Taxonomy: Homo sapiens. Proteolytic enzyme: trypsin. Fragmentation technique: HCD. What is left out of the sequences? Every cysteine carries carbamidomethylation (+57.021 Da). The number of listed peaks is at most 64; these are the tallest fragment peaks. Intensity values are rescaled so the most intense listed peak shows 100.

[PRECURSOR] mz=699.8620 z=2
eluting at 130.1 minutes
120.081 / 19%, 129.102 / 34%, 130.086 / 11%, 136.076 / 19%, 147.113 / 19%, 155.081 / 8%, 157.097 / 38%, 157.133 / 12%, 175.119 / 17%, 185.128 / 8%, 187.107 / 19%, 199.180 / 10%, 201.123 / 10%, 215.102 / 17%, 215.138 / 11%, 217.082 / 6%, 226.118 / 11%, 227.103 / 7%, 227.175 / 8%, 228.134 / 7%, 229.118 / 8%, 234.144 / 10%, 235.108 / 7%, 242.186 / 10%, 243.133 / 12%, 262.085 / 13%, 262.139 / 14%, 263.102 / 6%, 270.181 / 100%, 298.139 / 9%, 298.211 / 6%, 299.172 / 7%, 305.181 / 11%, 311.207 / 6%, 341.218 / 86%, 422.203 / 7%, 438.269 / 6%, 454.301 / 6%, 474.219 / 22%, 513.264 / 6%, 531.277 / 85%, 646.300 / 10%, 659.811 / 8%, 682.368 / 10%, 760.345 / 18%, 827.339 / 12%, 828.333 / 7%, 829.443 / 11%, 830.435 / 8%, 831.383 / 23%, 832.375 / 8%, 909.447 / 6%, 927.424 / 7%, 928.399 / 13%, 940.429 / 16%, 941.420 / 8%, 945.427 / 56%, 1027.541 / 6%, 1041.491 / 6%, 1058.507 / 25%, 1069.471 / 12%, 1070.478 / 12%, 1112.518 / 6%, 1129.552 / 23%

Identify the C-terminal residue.
Lysine [K].

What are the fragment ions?
147.113 y1, 234.144 y2, 305.181 y3, 531.277 y5, 646.300 y6, 760.345 y7, 831.383 y8, 945.427 y9, 1058.507 y10, 1129.552 y11, 157.097 b1, 270.181 b2, 341.218 b3, 454.301 b4, 130.086 y1-NH3, 513.264 y5-H2O, 928.399 y9-NH3, 1041.491 y10-NH3, 1112.518 y11-NH3, 129.102 a1, 242.186 a2, 157.133 internal IA-CO, 185.128 internal IA, 227.103 internal PE, 228.134 internal IN, 298.139 internal PEA, 298.211 internal IAI, 299.172 internal AIN

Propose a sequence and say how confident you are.
1) (+43.01)-LIAINANDPEASK - 99%